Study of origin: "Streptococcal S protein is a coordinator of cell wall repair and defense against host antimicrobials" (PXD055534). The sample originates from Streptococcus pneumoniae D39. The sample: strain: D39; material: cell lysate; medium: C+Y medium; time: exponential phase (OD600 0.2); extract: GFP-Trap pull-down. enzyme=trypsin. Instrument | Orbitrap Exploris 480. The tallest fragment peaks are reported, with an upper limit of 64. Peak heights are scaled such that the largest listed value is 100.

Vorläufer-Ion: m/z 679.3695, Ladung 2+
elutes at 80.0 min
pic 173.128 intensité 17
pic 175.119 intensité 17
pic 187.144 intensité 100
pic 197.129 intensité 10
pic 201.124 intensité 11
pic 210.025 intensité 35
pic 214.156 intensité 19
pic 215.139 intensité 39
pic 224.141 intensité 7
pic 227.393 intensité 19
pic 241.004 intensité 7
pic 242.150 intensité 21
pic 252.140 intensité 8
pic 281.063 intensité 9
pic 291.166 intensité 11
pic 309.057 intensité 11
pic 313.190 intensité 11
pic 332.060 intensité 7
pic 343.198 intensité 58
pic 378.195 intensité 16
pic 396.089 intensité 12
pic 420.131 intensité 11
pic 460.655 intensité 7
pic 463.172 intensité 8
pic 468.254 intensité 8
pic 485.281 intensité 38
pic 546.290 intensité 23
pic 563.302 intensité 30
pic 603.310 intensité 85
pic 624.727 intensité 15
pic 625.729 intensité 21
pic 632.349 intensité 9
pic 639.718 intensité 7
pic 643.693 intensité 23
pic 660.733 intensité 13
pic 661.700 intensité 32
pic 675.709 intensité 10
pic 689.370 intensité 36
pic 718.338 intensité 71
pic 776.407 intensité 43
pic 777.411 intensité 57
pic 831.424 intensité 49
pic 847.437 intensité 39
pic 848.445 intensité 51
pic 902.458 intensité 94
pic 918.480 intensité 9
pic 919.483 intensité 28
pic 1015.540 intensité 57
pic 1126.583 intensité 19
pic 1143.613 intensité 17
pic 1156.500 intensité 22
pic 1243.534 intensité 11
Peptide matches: {"TIQIAIDGPASSGK": "very strong"}
Modifications: none | Elemental formula: C58H100N16O21 | Calculated mass: 1356.7249 Da | Intensity explained: 51% | Backbone bonds with an ion: 9 of 13 | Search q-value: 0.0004 | Precursor neutral mass: 1356.724 Da | Residues the ladder does not order: T1-I2, P9-A10, S12-K14
Annotated peaks: y3 +SGK at 291.166 | y4 +S at 378.195 | y6 +PA at 546.290 | y7 +G at 603.310 | y8 +D at 718.338 | y9 +I at 831.424 | y10 +A at 902.458 | y11 +I at 1015.540 | b2 +TI at 215.139 | b3 +Q at 343.198 | y12-NH3 at 1126.583 | y12-H2O(2+) at 563.302 | b2-H2O at 197.129 | a2 at 187.144 | internal IQ-CO at 214.156 | internal IQ at 242.150 | internal QIA at 313.190